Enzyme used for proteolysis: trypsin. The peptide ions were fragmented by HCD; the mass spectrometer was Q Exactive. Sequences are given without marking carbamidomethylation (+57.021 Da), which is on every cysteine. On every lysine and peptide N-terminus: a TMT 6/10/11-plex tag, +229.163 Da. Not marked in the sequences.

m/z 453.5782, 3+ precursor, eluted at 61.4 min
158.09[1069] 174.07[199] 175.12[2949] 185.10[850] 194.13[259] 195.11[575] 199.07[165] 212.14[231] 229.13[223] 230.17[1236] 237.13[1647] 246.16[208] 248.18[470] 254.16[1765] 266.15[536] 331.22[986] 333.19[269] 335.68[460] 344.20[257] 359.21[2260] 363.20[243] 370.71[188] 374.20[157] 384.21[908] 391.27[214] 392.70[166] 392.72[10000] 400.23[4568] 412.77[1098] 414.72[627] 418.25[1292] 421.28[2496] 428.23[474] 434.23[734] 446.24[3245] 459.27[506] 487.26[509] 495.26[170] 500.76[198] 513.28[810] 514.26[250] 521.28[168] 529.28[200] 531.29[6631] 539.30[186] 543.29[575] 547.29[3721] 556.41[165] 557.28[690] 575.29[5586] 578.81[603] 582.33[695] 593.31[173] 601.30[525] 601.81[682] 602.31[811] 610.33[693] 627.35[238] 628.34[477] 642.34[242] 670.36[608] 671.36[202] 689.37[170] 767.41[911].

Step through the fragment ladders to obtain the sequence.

The neutral mass is 1357.713 Da for the 3+ precursor at m/z 453.5782.

y ions, from the C-terminus, starting at water plus a proton (19.018):
y1 175.12: +156.10 = R
y2 246.16: +71.04 = A
y3 333.19: +87.03 = S
y4 434.23: +101.04 = T
y5 531.29: +97.06 = P
MH+ - last y ion: 827.43 = residues not identified by this step

Series: b; read from: N-terminus; start: a proton (1.007):
b1 359.21: +358.20 = E with the terminal +229.16
b2 446.24: +87.03 = S
b3 575.29: +129.05 = E

Across the two ladders, b 575.29 to the complement of y 531.29: 253.15 = a gap that may be P + R (this step gives no order)

The steps fix ESE<253.15>PTSAR, where a mass stands for residues that they leave open.

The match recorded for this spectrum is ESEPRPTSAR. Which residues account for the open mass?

253.15: PR, 253.154 by calculation
Total: 1357.715 Da calculated, 1357.713 Da from the precursor.

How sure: 99%
Peak identities: 392.72 -> y7²⁺ | 531.29 -> y5 | 575.29 -> b3 | 547.29 -> a3 | 446.24 -> b2 | 175.12 -> y1 | 359.21 -> b1 | 254.16 -> int(PR) | 418.25 -> a2 | 230.17 -> whole tag | 158.09 -> y1-NH3 | 331.22 -> a1 | 767.41 -> y7-NH3 | 384.21 -> y7-NH3²⁺ | 513.28 -> y5-H2O | 434.23 -> y4 | 610.33 -> int(PRPTSA) | 557.28 -> b3-H2O | 414.72 -> b5²⁺ | 670.36 -> y6-NH3 | 266.15 -> y5²⁺ | 428.23 -> b2-H2O | 335.68 -> y6-NH3²⁺ | 333.19 -> y3 | 344.20 -> y6²⁺ | 514.26 -> y5-NH3 | 229.13 -> y2-NH3 | 246.16 -> y2 | 500.76 -> y9²⁺ | 539.30 -> int(PRPTS)